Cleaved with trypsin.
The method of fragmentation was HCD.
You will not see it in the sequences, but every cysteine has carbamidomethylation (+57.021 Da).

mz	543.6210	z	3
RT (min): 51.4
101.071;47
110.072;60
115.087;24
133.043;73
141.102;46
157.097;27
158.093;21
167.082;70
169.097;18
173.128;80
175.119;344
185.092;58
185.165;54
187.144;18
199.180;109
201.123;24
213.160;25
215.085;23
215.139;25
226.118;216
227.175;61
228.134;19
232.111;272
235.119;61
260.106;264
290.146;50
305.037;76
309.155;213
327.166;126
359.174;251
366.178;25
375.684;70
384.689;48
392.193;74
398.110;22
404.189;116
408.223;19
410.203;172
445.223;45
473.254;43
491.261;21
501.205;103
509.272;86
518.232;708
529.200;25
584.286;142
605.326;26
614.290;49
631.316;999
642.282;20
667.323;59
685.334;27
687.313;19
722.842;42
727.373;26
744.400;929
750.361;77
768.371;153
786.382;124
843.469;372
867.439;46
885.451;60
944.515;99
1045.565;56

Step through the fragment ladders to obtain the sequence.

The 3+ precursor ion, m/z 543.6210, has neutral mass 1627.841 Da.

y-ion ladder, read starting at the C-terminus, from H2O plus a proton (19.018):
y1 175.119: +156.101 = R
y2 290.146: +115.027 = D
y3 404.189: +114.043 = N
y4 518.232: +114.043 = N
y5 631.316: +113.084 = L/I
y6 744.400: +113.084 = L/I
y7 843.469: +99.069 = V
y8 944.515: +101.046 = T
y9 1045.565: +101.050 = T
From: last y ion; to: whole peptide (MH+); difference: 583.28 = an open gap

From a start of one proton (1.007), the b ions read from the N-terminal end:
b2 260.106: +259.099 = possibly C(+57.02) + V, or M + Q
b3 359.174: +99.068 = V
b5 584.286: +225.112 = possibly P + Q
b6 685.334: +101.048 = T
b7 786.382: +101.048 = T
b8 885.451: +99.069 = V

Partial sequence: <gap 259.099>V<gap 225.112>TTVLLNNDR. L = Leu or Ile.

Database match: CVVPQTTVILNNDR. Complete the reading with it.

C(cam)V accounts for the 259.099 gap (calc. 259.099).
PQ accounts for the 225.112 gap (calc. 225.111).
The whole peptide comes to 1627.835 Da, against 1627.841 measured.

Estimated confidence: firm, 99%
Ions assigned:
631.316 → y5
744.400 → y6
518.232 → y4
843.469 → y7
175.119 → y1
232.111 → a2
260.106 → b2
359.174 → b3
226.118 → internal-PQ
309.155 → internal-PQT-H2O
768.371 → b7-H2O
584.286 → b5
327.166 → internal-PQT
786.382 → b7
404.189 → y3
199.180 → internal-IL-CO
501.205 → y4-NH3
944.515 → y8
173.128 → internal-TV-CO
133.043 → a1
227.175 → internal-IL
885.451 → b8
667.323 → b6-H2O
1045.565 → y9
185.165 → internal-VI-CO
290.146 → y2
614.290 → y5-NH3
101.071 → immonium Q
867.439 → b8-H2O
685.334 → b6
727.373 → y6-NH3
213.160 → internal-VI
201.123 → internal-TV
158.093 → y1-NH3
228.134 → internal-LN